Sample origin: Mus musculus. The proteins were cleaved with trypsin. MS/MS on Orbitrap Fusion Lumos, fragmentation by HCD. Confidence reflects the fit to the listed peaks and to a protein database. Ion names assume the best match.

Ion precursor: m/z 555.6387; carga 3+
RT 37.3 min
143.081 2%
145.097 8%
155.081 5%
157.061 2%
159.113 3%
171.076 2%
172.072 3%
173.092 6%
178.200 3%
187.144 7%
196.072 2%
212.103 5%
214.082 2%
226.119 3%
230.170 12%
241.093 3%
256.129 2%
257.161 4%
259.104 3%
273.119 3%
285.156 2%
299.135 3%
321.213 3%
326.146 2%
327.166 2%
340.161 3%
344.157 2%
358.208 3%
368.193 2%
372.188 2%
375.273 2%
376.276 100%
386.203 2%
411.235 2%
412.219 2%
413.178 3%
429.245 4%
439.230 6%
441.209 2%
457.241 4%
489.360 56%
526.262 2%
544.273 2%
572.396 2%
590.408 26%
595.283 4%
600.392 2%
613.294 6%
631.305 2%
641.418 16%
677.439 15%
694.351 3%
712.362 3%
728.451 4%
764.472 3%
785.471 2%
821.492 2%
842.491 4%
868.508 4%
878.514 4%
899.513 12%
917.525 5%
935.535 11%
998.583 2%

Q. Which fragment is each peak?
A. 376.28 is y1 +K[+229.1629] | 489.36 is y2 +I | 590.41 is y3 +T | 677.44 is y4 +S | 764.47 is y5 +S | 821.49 is y6 +G | 878.51 is y7 +G | 935.54 is y8 +G | 173.09 is b2 +AT | 344.16 is b5 +GGG | 457.24 is b6 +L | 544.27 is b7 +S | 631.31 is b8 +S | 572.40 is y3-18 | 917.53 is y8-18 | 155.08 is b2-18 | 212.10 is b3-18 | 326.15 is b5-18 | 439.23 is b6-18 | 526.26 is b7-18 | 613.29 is b8-18 | 712.36 is b9-18 | 145.10 is a2 | 429.25 is a6 | 172.07 is internal GGG | 259.10 is internal GGGS | 273.12 is internal TGGG | 285.16 is internal GGGL | 230.17 is tag ion

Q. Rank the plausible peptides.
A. ATGGGLSSVGGGSSTIK[+229.1629] (0.99)

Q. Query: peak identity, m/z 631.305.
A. The identity of the m/z 631.305 peak is b8: the first 8 residues (ATGGGLSS), charge 1+.

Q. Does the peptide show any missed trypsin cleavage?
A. No missed sites.